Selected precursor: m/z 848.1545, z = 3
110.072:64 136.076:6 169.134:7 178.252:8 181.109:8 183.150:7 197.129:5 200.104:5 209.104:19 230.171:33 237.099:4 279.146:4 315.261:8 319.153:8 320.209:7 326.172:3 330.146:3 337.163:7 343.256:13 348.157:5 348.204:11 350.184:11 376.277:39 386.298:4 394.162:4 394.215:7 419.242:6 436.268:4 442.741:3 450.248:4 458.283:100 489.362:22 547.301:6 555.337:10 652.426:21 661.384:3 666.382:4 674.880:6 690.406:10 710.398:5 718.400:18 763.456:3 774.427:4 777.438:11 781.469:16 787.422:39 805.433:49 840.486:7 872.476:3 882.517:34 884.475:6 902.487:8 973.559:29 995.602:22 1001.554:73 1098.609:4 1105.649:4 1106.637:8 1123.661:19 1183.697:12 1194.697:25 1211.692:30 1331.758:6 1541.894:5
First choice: [TMT6plex]-LDPYSPVPLHAQLTEYIK[TMT6plex] [99%]
Mods: a TMT 6/10/11-plex tag on the N-terminus and a TMT 6/10/11-plex tag on K18
Mass error: +6.6 ppm
Share of listed intensity explained: 91%
Bond coverage: 17 of 17
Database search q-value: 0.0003
Source protein: Transcriptional regulator, GntR family (Dhaf_4635, B8FXN5)
Location: 3-20
Residues whose order the peaks leave open: none
Labelled peaks:
  376.277 y1
  489.362 y2
  652.426 y3
  781.469 y4
  882.517 y5
  995.602 y6
  1123.661 y7
  1194.697 y8
  1331.758 y9
  666.382 y9^2
  1541.894 y11
  343.256 b1
  458.283 b2
  555.337 b3
  718.400 b4
  805.433 b5
  902.487 b6
  1001.554 b7
  1098.609 b8
  1211.692 b9
  674.880 b10^2
  710.398 b11^2
  774.427 b12^2
  763.456 y4-H2O
  1105.649 y7-H2O
  1106.637 y7-NH3
  787.422 b5-H2O
  884.475 b6-H2O
  315.261 a1
  690.406 a4
  777.438 a5
  973.559 a7
  1183.697 a9
  169.134 int PV-CO
  181.109 int HA-CO
  197.129 int PV
  200.104 int AQ
  209.104 int HA
  330.146 int PYS-H2O
  337.163 int HAQ
  348.157 int PYS
  348.204 int PLH
  394.162 int TEY
  419.242 int PLHA
  450.248 int LHAQ
  547.301 int PLHAQ
  110.072 imm. H
  136.076 imm. Y
  230.171 cleaved tag

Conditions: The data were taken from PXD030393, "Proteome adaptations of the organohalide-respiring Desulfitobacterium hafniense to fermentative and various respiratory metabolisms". Derived from Desulfitobacterium hafniense DCB-2. Sample details: strain: DCB-2; material: cells; extract: OFF-Gel peptide fraction; fraction: 05. Digestion enzyme: trypsin. The measurements used Orbitrap Fusion Lumos as the mass spectrometer and HCD for fragmentation.